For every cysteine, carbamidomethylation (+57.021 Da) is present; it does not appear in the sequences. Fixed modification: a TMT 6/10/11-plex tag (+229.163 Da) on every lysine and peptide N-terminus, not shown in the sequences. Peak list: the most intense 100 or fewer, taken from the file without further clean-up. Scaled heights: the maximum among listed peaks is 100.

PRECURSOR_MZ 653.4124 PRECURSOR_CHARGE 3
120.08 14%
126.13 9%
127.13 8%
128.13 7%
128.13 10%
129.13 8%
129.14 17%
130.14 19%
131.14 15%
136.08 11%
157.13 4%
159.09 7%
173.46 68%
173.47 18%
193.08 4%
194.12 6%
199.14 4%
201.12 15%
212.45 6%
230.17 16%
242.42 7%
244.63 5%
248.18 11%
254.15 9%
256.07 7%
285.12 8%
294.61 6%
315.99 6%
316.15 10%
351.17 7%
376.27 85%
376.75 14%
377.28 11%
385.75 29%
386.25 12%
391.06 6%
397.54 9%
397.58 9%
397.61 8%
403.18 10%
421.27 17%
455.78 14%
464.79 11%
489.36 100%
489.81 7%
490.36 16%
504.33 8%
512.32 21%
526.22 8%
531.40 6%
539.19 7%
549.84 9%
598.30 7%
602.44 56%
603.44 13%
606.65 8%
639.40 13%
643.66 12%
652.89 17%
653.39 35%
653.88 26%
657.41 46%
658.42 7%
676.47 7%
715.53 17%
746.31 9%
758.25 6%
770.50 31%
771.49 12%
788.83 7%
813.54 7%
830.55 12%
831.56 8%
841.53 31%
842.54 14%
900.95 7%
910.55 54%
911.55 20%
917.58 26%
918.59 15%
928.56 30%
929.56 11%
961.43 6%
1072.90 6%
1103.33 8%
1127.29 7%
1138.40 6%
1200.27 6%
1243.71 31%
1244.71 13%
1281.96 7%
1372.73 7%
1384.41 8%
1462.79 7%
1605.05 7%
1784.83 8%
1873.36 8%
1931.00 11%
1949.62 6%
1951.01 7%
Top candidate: VIGGTIASLSDLILK
Match probability: 0.99
Chemical formula: C84[13C]8H162N18[15N]2O25
Mass error: -3.8 ppm
Explained intensity: 55%
Bond coverage: 10 of 14
Protein: Glutathione S-transferase-like protein (CTHT_0066360, G0SGH6)
Location: 121-135
Taxon: Chaetomium thermophilum
Stretches of unproven order: V1-T5
Identified fragments: 489.36: y2 | 376.27: y1 | 602.44: y3 | 910.55: b8-H2O | 657.41: b5 | 1243.71: b11 | 841.53: b7 | 770.50: b6 | 928.56: b8 | 917.58: y6 | 911.55: b8-H2O iso1 | 130.14: reporter ion | 129.14: reporter ion | 715.53: y4 | 230.17: tag ion | 490.36: y2 iso1 | 201.12: internal-SL | 131.14: reporter ion | 918.59: y6 iso1 | 842.54: b7 iso1 | 1244.71: b11 iso1 | 639.40: b5-H2O | 603.44: y3 iso1 | 830.55: y5 | 377.28: y1 iso1 | 929.56: b8 iso1 | 403.18: internal-SLSD | 128.13: reporter ion | 316.15: internal-LSD | 126.13: reporter ion | 129.13: reporter ion | 127.13: reporter ion | 831.56: y5 iso1 | 128.13: reporter ion | 658.42: b5 iso1 | 813.54: a7

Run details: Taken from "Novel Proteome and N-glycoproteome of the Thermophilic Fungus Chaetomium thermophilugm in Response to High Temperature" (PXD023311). This sample is of Thermochaetoides thermophila origin. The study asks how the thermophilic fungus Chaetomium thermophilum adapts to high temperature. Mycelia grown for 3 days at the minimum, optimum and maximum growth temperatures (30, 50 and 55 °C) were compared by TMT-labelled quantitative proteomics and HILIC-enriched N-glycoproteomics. Sample conditions: strain: CGMCC 3.17990; material: mycelium; medium: CCM medium; time: 3 days growth; temperature: 30, 50 and 55 °C mixed in one TMT set; fraction: 11. The digesting enzyme was trypsin. Recorded with HCD fragmentation (instrument: Q Exactive Plus).